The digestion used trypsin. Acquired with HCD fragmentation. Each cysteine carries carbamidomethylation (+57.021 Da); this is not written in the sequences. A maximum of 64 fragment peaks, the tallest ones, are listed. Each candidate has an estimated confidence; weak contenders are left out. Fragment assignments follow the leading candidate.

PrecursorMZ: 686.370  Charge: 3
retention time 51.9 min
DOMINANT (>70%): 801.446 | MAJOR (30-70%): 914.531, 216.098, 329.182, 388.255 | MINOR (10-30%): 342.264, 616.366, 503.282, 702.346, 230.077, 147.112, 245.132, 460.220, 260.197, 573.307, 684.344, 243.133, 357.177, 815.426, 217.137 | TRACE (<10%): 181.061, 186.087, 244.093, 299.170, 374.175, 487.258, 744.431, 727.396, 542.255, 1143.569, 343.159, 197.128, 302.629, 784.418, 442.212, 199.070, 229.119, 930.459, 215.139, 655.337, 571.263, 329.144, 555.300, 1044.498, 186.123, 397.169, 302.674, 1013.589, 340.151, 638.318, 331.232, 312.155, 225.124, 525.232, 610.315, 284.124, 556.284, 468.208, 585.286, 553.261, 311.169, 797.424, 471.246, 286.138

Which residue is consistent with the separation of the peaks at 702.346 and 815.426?
The difference is 113.080, which corresponds to leucine or isoleucine (L/I), residue mass 113.084.

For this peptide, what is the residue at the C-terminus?
K = lysine.

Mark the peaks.
y1 at 147.112, int(GQ) at 186.087, b2-NH3 at 199.070, int(LE-CO) at 215.139, b2 at 216.098, int(LM-CO) at 217.137, int(LE-H2O) at 225.124, int(ID) at 229.119, int(DN) at 230.077, int(LE) at 243.133, int(DGA) at 244.093, int(LM) at 245.132, y2 at 260.197, int(LDG) at 286.138, int(LGQ) at 299.170, b3-H2O at 311.169, b3-NH3 at 312.155, int(DNV) at 329.144, b3 at 329.182, y3 at 331.232, int(IDN) at 343.159, int(QLD) at 357.177, int(MLE) at 374.175, y4 at 388.255, b4-H2O at 442.212, b4 at 460.220, int(LEID) at 471.246, int(LMLE) at 487.258, y5 at 503.282, b5-H2O at 555.300, b5-NH3 at 556.284, b5 at 573.307, y6 at 616.366, b6-H2O at 684.344, b6 at 702.346, y7-NH3 at 727.396, y7 at 744.431, y8-NH3 at 784.418, b7-H2O at 797.424, y8 at 801.446, b7 at 815.426, y9 at 914.531, b8 at 930.459, y10 at 1013.589, b9 at 1044.498, b10 at 1143.569

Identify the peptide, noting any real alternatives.
SQLMLEIDNVLGQLDGALK 99%

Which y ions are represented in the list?
y1, y2, y3, y4, y5, y6, y7, y8, y9 and y10.

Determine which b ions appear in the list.
b2, b3, b4, b5, b6, b7, b8, b9 and b10.

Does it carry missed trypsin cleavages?
It has none.